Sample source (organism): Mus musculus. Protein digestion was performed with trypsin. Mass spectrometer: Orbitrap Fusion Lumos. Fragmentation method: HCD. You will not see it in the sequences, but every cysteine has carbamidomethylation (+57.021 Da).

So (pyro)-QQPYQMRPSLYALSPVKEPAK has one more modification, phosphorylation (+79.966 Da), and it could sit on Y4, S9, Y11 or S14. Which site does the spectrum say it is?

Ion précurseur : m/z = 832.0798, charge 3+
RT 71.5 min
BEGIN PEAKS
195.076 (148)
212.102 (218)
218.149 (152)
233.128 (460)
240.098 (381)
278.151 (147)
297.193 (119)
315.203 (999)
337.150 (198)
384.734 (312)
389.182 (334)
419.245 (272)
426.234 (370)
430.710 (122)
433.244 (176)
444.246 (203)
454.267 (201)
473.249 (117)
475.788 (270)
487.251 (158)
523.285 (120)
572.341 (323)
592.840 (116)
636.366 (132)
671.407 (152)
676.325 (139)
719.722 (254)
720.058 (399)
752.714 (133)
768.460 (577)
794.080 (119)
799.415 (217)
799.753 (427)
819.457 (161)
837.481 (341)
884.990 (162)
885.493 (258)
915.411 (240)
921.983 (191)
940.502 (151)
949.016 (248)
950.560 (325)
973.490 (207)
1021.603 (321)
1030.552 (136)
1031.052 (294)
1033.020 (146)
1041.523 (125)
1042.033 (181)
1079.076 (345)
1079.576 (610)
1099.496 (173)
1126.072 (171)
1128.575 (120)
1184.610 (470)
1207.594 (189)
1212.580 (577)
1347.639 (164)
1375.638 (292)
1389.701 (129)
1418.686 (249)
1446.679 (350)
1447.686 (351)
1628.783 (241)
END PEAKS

Modified at S14: (pyro)-QQPYQMRPSLYALS(ph)PVKEPAK. A fit to b11 at 1375.638 and b12 at 1446.679 is obtained with S14 and not with Y11. The site that agrees with b10 at 1212.580, b11 at 1375.638 and b12 at 1446.679 is S14 and not S9. Looking at b10 at 1212.580, b11 at 1375.638 and b12 at 1446.679, the match is with S14, not with Y4.

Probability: 99%
Peak labels: {"212.102": "a2", "218.149": "y2", "240.098": "b2", "297.193": "y3-H2O", "315.203": "y3", "337.150": "b3", "384.734": "y7^2", "389.182": "int. QPY", "419.245": "y8-H3PO4^2", "426.234": "y4-H2O", "444.246": "y4", "454.267": "int. PVKE", "475.788": "y9-H3PO4^2", "572.341": "y5", "592.840": "y11-H3PO4^2", "671.407": "y6", "676.325": "int. PYQMR", "768.460": "y7", "799.415": "precursor-H3PO4^3", "799.753": "precursor-H3PO4^3 13C", "837.481": "y8-H3PO4", "884.990": "y16-H3PO4^2", "885.493": "y16-H3PO4^2 13C", "915.411": "b7", "949.016": "y17-H3PO4^2", "950.560": "y9-H3PO4", "1021.603": "y10-H3PO4", "1041.523": "b18-H3PO4^2", "1042.033": "b18-H3PO4^2 13C", "1079.076": "y19-H3PO4^2", "1079.576": "y19-H3PO4^2 13C", "1099.496": "b9", "1212.580": "b10", "1375.638": "b11", "1418.686": "a12", "1446.679": "b12", "1447.686": "b12 13C", "1628.783": "b14-H3PO4"}